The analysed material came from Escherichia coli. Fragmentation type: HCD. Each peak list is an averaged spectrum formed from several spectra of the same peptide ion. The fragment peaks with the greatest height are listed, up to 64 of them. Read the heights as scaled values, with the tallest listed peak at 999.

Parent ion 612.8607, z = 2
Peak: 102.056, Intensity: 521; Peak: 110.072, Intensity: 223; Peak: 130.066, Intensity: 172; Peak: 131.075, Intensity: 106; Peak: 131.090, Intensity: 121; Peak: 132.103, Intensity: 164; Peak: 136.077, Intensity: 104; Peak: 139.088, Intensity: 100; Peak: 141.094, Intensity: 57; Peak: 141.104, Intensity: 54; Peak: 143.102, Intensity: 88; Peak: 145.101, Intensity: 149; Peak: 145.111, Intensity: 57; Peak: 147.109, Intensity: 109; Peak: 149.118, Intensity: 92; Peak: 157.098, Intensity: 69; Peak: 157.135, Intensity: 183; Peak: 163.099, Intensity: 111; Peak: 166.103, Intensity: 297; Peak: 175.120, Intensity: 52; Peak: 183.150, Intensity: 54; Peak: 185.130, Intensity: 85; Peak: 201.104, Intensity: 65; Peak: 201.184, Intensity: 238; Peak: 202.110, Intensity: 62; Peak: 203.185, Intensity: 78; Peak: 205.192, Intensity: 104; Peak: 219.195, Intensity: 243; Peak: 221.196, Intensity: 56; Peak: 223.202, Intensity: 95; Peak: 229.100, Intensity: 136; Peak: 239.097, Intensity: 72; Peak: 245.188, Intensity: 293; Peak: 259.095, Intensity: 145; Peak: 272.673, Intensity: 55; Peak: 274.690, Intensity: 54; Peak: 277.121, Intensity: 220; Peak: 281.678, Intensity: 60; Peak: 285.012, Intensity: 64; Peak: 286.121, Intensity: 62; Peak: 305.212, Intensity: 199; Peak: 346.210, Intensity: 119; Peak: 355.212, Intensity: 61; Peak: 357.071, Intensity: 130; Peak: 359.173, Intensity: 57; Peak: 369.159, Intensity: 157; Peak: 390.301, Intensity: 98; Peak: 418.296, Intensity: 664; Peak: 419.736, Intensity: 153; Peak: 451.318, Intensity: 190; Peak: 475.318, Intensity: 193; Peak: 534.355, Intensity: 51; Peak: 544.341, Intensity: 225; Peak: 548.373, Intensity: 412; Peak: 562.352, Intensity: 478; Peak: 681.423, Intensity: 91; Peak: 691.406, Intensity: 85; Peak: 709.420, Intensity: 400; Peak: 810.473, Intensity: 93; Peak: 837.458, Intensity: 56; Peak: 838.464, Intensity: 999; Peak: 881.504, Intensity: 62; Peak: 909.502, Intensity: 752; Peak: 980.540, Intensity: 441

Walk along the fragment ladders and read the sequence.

Converting the precursor at m/z 612.8607 (2+) to neutral mass gives 1223.707 Da.

From the N-terminus, the b series, with one proton (1.007) as its origin:
b1 418.296: +417.289 = L/I with the terminal +304.21
b2 475.318: +57.022 = G
b3 562.352: +87.034 = S
b4 709.420: +147.068 = F
b5 838.464: +129.044 = E
b6 909.502: +71.038 = A
b7 980.540: +71.038 = A
From the final b ion to the full peptide (MH+, water subtracted): 226.16 = perhaps L/I + L/I

Combined: (itraq8)-LGSFEAA{226.16}. These steps give only the mass of each gap. Mass does not tell L from I, so L stands for either.

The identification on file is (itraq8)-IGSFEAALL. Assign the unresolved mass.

226.16 = LL (calculated 226.168)
The whole peptide comes to 1223.707 Da, against 1223.707 measured.

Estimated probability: 0.99
Ions assigned: 132.103 [y1] | 245.188 [y2] | 418.296 [b1] | 475.318 [b2] | 562.352 [b3] | 709.420 [b4] | 838.464 [b5] | 909.502 [b6] | 980.540 [b7] | 544.341 [b3-H2O] | 691.406 [b4-H2O] | 390.301 [a1] | 534.355 [a3] | 681.423 [a4] | 810.473 [a5] | 881.504 [a6] | 157.135 [internal AL-CO] | 185.130 [internal AL] | 277.121 [internal FE] | 102.056 [immonium E] | 305.212 [tag ion]